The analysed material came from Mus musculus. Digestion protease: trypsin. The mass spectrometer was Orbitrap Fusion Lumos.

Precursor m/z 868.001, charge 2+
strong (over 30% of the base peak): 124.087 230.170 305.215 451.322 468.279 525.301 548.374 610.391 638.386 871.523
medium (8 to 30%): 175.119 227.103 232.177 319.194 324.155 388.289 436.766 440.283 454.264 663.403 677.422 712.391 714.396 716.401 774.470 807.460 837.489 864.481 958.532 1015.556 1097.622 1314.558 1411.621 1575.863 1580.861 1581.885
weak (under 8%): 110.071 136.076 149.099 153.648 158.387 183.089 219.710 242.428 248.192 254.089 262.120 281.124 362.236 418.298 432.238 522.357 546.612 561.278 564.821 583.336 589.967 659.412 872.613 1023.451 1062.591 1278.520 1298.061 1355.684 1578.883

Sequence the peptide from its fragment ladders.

The precursor, m/z 868.001 with charge state 2+, has neutral mass 1733.987 Da.

y series from the C-terminal end, starting value H2O + H+ (19.018):
y1 451.322: +432.304 = K(+304.21)
y2 548.374: +97.052 = P
y3 677.422: +129.048 = E
y4 774.470: +97.048 = P
y5 871.523: +97.053 = P
y7 1097.622: +226.099 = a mass that would fit E + P
From the last y ion to the intact peptide (MH+): 637.37 = a mass that would fit F + W, after taking off the terminal +304.21

In the b series, reading runs from the N-terminus and begins at a proton (1.007):
b1 468.279: +467.272 = Y with the terminal +304.21
b2 525.301: +57.022 = G
b3 638.386: +113.085 = L/I
b5 864.481: +226.095 = a mass that would fit E + P

Reading, N- to C-terminus: [+304.2071]-YGL<226.095>PPEPK[+304.2071] (unresolved stretches are given as masses). L = Leu or Ile.

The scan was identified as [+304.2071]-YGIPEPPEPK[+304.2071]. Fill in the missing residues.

226.095 = PE (calculated 226.095)
Total: 1733.985 Da calculated, 1733.987 Da from the precursor.

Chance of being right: 99%
Peak assignments: 871.523: y5, 548.374: y2, 525.301: b2, 638.386: b3, 468.279: b1, 451.322: y1, 305.215: cleaved tag, 610.391: a3, 864.481: b5, 774.470: y4, 440.283: a1, 1097.622: y7, 324.155: PEP internal, 227.103: PE internal, 677.422: y3, 659.412: y3-H2O, 136.076: Y immonium